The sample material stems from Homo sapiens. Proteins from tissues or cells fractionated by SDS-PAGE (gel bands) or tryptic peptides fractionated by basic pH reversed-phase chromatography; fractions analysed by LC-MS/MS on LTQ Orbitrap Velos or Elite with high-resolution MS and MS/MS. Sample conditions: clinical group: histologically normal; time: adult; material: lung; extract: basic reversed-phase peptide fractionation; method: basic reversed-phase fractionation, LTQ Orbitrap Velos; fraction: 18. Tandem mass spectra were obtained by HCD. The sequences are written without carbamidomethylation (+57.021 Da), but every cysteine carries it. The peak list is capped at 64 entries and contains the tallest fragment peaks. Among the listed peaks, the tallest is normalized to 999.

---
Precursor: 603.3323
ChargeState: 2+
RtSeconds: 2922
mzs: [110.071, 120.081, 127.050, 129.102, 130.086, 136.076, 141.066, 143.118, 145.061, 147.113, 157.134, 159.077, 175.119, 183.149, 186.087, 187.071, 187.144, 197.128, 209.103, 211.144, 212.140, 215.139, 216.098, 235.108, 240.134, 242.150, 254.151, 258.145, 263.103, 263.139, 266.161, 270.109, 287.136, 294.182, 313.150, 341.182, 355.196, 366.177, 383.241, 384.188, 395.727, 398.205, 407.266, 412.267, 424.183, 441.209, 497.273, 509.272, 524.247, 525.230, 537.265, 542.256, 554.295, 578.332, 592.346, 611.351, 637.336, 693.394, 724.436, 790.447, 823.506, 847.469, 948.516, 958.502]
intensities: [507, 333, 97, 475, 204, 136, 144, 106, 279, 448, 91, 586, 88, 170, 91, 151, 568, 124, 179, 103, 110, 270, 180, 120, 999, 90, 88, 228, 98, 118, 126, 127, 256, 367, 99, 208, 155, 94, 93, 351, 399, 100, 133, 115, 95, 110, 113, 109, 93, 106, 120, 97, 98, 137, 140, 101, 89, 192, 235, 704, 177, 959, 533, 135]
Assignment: [Carbamyl]-TLTGPTNAIFK
Confidence: confident
Modifications: carbamylation on the N-terminus
Calculated mass: 1204.6452 Da
Precursor error: +4.0 ppm
From protein: Poly(rC)-binding protein 1 (PCBP1, Q15365)
Taxon: Homo sapiens
Precursor neutral mass: 1204.650 Da
Fragment annotation: 147.113 [y1], 294.182 [y2], 407.266 [y3], 592.346 [y5], 693.394 [y6], 790.447 [y7], 395.727 [y7++], 847.469 [y8], 948.516 [y9], 145.061 [b1], 258.145 [b2], 129.102 [y1-H2O], 130.086 [y1-NH3], 240.134 [b2-H2O], 341.182 [b3-H2O], 398.205 [b4-H2O], 141.066 [internal-TG-H2O], 159.077 [internal-TG], 186.087 [internal-NA], 187.144 [internal-LT-CO], 197.128 [internal-LT-H2O], 215.139 [internal-LT], 216.098 [internal-TN], 287.136 [internal-TNA], 313.150 [internal-PTN], 384.188 [internal-PTNA], 497.273 [internal-PTNAI], 120.081 [immonium F]